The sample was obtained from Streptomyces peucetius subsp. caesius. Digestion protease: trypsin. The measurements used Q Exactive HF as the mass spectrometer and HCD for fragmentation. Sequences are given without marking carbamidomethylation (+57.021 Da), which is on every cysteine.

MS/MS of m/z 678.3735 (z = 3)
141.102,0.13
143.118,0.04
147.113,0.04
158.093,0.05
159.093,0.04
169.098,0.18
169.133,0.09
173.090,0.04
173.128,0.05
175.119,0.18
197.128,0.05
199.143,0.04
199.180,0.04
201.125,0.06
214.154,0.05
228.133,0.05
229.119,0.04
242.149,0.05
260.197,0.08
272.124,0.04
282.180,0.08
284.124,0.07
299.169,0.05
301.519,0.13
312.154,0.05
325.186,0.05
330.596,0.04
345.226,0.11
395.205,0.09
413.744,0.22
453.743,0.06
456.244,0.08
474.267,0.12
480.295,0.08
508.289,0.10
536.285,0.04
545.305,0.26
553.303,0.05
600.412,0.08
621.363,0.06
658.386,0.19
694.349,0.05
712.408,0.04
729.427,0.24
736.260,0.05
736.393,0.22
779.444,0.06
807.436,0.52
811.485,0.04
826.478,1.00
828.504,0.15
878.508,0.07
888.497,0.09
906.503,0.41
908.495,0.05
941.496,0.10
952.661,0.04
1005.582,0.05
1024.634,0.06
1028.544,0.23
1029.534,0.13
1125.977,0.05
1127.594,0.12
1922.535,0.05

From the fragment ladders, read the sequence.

Since the precursor at m/z 678.3735 has charge 3+, its neutral mass is 2032.099 Da.

y series, C-terminal residue first, counted from water plus a proton (19.018):
y1 175.119: +156.101 = R
y3 345.226: +170.107 = a gap that could be A + V, or G + L/I
y4 474.267: +129.041 = E
y5 545.305: +71.038 = A
y6 658.386: +113.081 = L/I
y7 729.427: +71.041 = A
y8 826.478: +97.051 = P
y9 941.496: +115.018 = D
y10 1028.544: +87.048 = S
y11 1127.594: +99.050 = V
Beyond the last y ion, up to the whole peptide (MH+): 905.51 = an unassigned stretch

Take a proton (1.007) as the start and read the b series from the N-terminus:
b2 201.125: +200.118 = a gap that could be L/I + S, or T + V
b4 395.205: +194.080 = a gap that could be G + H
b5 508.289: +113.084 = L/I
b6 621.363: +113.074 = L/I
b7 736.393: +115.030 = D
b8 807.436: +71.043 = A
b9 906.503: +99.067 = V
b10 1005.582: +99.079 = V

Result: [200.118][194.080]LLDAVVSDPALAE[170.107]R, incomplete where a mass is shown. L is written for L/I.

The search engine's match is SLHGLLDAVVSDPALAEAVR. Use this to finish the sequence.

The gap of 200.118 is SL, calculated 200.116.
The gap of 194.080 is HG, calculated 194.080.
The gap of 170.107 is AV, calculated 170.106.
Calculated mass 2032.095 Da; observed 2032.099 Da.

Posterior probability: 99%
Ions assigned: int. PA-28 (141.102), y1-17 (158.093), int. PA (169.098), a2 (173.128), y1 (175.119), int. VV (199.143), b2 (201.125), int. LD (229.119), int. AEA (272.124), int. PAL (282.180), int. DPA (284.124), y3 (345.226), b4 (395.205), y8^2 (413.744), y4 (474.267), a5 (480.295), b5 (508.289), y5 (545.305), b6 (621.363), y6 (658.386), y7-17 (712.408), y7 (729.427), b7 (736.393), a8 (779.444), b8 (807.436), y8 (826.478), a9 (878.508), b9-18 (888.497), b9 (906.503), y18-17^2 (908.495), y9 (941.496), b10 (1005.582), y10 (1028.544), y11 (1127.594)